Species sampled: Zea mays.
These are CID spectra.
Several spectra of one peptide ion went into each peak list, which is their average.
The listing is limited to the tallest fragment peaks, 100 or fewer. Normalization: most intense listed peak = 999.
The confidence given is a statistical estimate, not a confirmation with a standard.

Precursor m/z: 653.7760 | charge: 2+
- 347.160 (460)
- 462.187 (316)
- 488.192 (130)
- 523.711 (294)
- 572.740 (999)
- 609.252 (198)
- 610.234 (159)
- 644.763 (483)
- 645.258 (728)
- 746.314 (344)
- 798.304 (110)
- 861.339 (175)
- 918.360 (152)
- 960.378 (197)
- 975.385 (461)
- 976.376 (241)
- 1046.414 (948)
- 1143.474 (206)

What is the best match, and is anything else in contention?
YPAGGDHFDGDR
ID confidence: high, 99%
Competing matches: none found

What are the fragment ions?
347.160 y3; 462.187 y4; 609.252 y5; 746.314 y6; 861.339 y7; 918.360 y8; 975.385 y9; 488.192 y9²⁺; 1046.414 y10; 523.711 y10²⁺; 1143.474 y11; 960.378 b9; 644.763 prec-H2O²⁺; 645.258 prec-NH3²⁺; 976.376 y9+i

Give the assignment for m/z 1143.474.
What appears at m/z 1143.474 is y11, namely the last 11 residues (PAGGDHFDGDR), charge 1+.

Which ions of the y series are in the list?
y3, y4, y5, y6, y7, y8, y9, y10 and y11.